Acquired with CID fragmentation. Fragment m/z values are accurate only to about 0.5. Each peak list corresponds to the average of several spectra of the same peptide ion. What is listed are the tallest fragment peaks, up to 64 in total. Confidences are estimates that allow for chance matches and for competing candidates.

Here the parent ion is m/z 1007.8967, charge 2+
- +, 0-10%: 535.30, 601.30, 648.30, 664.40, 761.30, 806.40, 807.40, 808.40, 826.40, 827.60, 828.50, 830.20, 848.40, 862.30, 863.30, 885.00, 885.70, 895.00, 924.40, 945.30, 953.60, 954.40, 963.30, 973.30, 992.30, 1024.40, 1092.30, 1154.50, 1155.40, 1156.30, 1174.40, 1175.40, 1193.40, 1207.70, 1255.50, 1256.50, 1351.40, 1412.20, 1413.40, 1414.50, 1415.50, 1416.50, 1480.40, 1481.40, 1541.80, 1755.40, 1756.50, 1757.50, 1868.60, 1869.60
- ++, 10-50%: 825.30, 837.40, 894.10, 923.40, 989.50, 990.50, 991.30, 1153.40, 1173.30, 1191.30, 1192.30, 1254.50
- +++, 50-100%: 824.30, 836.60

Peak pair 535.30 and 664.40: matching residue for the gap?
The gap is 129.10, which matches glutamate (E), residue mass 129.04.

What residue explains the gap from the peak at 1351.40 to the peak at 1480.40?
The residue mass of glutamate (E) is 129.04, which matches the gap of 129.00.

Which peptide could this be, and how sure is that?
LDDPC(+57.02)C(+57.02)TETVC(+57.02)EC(+57.02)DIK
Match probability: 99%

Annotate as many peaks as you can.
535.30 y4, 601.30 b5, 664.40 y5, 761.30 b6, 824.30 y6, 825.30 y6 13C, 836.60 y13++, 862.30 b7, 863.30 b7 13C, 894.10 y14++, 923.40 y7, 924.40 y7 13C, 963.30 a8, 973.30 b8-H2O, 991.30 b8, 992.30 b8 13C, 1024.40 y8, 1092.30 b9, 1153.40 y9, 1154.50 y9 13C, 1173.30 b10-H2O, 1191.30 b10, 1192.30 b10 13C, 1254.50 y10, 1255.50 y10 13C, 1351.40 b11, 1414.50 y11, 1415.50 y11 13C, 1480.40 b12, 1481.40 b12 13C, 1868.60 b15, 1869.60 b15 13C

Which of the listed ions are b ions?
b5, b6, b7, b8, b9, b10, b11, b12 and b15.